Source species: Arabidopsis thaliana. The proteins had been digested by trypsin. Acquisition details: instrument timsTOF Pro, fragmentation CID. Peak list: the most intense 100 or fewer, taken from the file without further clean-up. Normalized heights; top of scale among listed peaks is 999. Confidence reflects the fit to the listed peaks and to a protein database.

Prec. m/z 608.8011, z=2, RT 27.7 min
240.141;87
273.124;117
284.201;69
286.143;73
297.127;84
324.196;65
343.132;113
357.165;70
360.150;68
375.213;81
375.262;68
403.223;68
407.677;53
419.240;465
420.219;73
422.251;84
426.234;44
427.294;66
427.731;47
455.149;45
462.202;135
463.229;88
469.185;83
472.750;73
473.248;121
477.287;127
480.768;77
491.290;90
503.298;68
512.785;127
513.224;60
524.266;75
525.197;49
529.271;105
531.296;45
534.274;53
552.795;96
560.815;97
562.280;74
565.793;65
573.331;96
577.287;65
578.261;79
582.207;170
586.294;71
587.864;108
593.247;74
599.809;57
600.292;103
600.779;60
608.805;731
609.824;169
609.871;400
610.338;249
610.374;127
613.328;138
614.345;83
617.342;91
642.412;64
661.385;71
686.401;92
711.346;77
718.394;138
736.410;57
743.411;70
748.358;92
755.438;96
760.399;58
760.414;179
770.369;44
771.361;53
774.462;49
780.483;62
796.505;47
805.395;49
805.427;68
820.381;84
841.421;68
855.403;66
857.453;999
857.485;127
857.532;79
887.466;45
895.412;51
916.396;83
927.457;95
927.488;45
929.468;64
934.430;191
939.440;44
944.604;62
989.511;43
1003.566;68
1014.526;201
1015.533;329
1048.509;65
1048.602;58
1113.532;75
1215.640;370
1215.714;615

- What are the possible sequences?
  #1 SNASPFH[Carbamidomethyl]PFR: 0.90

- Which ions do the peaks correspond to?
  419.240 (y3) | 613.328 (y4) | 760.399 (y5) | 857.453 (y6) | 472.750 (y7 2+) | 1015.533 (y8) | 273.124 (b3) | 360.150 (b4) | 895.412 (b8) | 927.457 (y7-NH3) | 343.132 (b4-NH3) | 513.224 (b9-NH3 2+) | 599.809 (p-H2O 2+) | 600.292 (p-NH3 2+) | 608.805 (p 2+)

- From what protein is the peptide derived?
  Phospholipase-like protein (PEARLI 4) family protein (At4g38550, A0A1P8B5D8), residues 150 to 159 (shared; other genes: 4).

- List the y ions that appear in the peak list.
  y3, y4, y5, y6, y7 and y8.

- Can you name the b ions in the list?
  b3, b4 and b8.